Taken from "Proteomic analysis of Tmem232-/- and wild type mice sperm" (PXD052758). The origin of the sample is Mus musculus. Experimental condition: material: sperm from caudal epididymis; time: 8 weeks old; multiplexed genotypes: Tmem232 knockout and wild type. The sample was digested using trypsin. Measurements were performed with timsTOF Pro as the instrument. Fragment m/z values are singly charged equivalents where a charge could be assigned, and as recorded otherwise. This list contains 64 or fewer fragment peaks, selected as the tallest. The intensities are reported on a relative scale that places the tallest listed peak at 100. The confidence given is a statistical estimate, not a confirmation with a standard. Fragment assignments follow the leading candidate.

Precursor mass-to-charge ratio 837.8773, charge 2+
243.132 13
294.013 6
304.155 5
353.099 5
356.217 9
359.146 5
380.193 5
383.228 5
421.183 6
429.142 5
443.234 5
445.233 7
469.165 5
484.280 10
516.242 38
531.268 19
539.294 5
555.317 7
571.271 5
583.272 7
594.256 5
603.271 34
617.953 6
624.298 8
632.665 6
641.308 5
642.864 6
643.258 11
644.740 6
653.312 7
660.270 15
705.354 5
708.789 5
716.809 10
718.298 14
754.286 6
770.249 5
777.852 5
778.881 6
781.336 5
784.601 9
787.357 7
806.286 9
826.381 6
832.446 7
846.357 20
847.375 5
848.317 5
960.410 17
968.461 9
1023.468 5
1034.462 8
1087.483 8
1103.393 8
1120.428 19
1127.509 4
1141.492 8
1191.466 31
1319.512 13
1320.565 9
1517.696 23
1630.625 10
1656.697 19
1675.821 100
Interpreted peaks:
m/z 243.132: b2
m/z 356.217: b3
m/z 484.280: b4
m/z 516.242: y4
m/z 555.317: b5
m/z 603.271: y5
m/z 660.270: y11++
m/z 716.809: y12++
m/z 718.298: y6
m/z 781.336: y13++
m/z 846.357: y7
m/z 960.410: y8
m/z 1103.393: y9-NH3
m/z 1120.428: y9
m/z 1141.492: b10-H2O
m/z 1191.466: y10
m/z 1319.512: y11
Proposed sequence: IELQAC[+57.0215]NQDSPDER 99%
Modified residues: carbamidomethylation on C6
Precursor mass error: +5.1 ppm
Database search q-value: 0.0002
Protein: Insulin receptor (Insr, P15208)
Neutral mass: 1673.740 Da
Residues whose order the peaks leave open: P11-R14